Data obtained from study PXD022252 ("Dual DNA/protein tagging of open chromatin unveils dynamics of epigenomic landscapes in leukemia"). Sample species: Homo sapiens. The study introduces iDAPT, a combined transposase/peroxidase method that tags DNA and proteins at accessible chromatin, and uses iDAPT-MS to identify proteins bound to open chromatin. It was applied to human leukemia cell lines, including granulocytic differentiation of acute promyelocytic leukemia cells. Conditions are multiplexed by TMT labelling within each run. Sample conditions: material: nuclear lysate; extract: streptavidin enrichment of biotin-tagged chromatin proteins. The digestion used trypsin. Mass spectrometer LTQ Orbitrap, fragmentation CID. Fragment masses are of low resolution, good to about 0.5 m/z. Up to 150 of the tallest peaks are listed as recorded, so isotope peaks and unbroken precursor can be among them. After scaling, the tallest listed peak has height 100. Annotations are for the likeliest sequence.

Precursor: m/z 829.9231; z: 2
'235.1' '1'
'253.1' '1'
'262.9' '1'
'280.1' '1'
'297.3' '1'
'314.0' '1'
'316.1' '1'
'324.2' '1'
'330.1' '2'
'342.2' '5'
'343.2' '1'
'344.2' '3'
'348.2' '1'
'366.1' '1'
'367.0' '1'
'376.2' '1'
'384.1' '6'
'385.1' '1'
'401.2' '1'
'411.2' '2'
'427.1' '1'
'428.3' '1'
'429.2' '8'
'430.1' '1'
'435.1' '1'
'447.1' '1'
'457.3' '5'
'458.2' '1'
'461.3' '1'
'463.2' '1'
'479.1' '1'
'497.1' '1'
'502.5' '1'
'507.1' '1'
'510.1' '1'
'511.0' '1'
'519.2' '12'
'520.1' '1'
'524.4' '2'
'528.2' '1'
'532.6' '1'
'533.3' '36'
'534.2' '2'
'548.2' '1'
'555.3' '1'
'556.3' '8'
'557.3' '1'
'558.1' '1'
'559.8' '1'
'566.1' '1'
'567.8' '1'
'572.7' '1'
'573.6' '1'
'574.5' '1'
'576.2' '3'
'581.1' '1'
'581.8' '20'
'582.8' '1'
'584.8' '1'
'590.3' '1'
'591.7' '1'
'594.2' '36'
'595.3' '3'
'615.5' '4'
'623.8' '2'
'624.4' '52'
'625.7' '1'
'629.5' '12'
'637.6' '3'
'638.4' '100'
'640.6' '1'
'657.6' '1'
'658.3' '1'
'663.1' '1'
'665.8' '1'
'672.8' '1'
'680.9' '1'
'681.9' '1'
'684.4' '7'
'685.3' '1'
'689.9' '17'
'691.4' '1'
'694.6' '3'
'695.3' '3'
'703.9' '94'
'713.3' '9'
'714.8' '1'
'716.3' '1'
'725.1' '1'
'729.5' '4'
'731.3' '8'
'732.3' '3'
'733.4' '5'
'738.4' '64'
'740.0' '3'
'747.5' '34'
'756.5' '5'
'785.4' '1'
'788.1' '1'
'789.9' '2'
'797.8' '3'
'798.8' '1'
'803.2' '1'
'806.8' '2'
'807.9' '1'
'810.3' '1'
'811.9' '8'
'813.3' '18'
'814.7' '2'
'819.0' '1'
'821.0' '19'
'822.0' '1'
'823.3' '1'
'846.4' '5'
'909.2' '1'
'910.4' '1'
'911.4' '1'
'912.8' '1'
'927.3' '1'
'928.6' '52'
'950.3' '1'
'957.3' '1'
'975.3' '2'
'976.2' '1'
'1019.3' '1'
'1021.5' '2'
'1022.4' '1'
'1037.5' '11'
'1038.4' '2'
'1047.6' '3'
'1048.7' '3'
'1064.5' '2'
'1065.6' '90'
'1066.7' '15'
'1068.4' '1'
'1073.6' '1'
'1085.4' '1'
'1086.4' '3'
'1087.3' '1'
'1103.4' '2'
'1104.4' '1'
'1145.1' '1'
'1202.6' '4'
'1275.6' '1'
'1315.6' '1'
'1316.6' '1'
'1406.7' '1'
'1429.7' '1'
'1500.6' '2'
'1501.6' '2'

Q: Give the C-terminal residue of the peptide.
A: Phenylalanine, F.

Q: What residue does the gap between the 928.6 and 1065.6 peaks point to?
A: Here the gap is 137.0, a match for histidine (H) with its residue mass of 137.1.

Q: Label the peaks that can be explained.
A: {"384.1": "y3", "594.2": "y5", "731.3": "y6", "846.4": "y7", "975.3": "y8", "1103.4": "y9", "1202.6": "y10", "344.2": "b1", "457.3": "b2", "556.3": "b3", "684.4": "b4", "813.3": "b5", "928.6": "b6", "1065.6": "b7", "533.3": "b7^2", "581.8": "b8^2", "638.4": "b9^2", "703.9": "b10^2", "747.5": "b11^2", "576.2": "y5-H2O", "713.3": "y6-H2O", "1086.4": "y9-NH3", "1047.6": "b7-H2O", "429.2": "a2", "1037.5": "a7", "821.0": "p-H2O^2", "385.1": "y3+i", "458.2": "b2+i", "557.3": "b3+i", "595.3": "y5+i", "685.3": "b4+i", "732.3": "y6+i", "976.2": "y8+i", "1048.7": "b7-H2O+i", "1066.7": "b7+i", "1087.3": "y9-NH3+i", "1104.4": "y9+i"}

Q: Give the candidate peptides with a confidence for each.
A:
  [TMT6plex]-NIVQEDHPIMSF 0.99

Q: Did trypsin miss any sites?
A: There are none.

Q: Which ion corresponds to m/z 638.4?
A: Peak at m/z 638.4, assigned b9^2: the first 9 residues (NIVQEDHPI), charge 2+.